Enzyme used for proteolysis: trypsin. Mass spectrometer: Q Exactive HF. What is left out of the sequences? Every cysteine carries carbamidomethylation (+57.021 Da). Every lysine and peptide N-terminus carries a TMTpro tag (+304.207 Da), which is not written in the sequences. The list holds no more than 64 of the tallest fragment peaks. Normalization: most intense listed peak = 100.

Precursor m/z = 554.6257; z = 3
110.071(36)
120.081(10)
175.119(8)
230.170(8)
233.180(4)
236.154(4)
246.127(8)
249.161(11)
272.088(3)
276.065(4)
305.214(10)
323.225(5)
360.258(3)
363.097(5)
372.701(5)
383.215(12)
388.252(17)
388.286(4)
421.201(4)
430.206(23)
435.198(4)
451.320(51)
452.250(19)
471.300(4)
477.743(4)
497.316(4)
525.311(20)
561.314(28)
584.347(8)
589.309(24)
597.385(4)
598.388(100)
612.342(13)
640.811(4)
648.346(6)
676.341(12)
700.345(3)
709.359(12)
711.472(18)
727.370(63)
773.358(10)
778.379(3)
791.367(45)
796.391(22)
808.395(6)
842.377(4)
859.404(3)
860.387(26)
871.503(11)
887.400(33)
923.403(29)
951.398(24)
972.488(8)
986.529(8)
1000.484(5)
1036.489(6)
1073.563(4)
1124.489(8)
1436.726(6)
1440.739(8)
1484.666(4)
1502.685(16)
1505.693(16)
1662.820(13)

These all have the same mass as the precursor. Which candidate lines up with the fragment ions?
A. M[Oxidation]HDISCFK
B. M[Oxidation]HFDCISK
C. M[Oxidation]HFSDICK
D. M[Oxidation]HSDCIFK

It's D: M[Oxidation]HSDCIFK. Looking at matched b and y ions, we get 5 for A, 4 for B, 4 for C and 11 for D.

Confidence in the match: 99%
Assigned peaks:
immonium H: 110.071
immonium F: 120.081
internal DC: 276.065
tag ion: 305.214
internal SDC: 363.097
y1: 451.320
b1: 452.250
b2-CH4SO: 525.311
a2: 561.314
b2: 589.309
y2: 598.388
b3-CH4SO: 612.342
a3: 648.346
b3: 676.341
y3: 711.472
b4-CH4SO: 727.370
b4-H2O: 773.358
b4: 791.367
y4: 871.503
b5-CH4SO: 887.400
a5: 923.403
b5: 951.398
y5: 986.529
b6-CH4SO: 1000.484
y6: 1073.563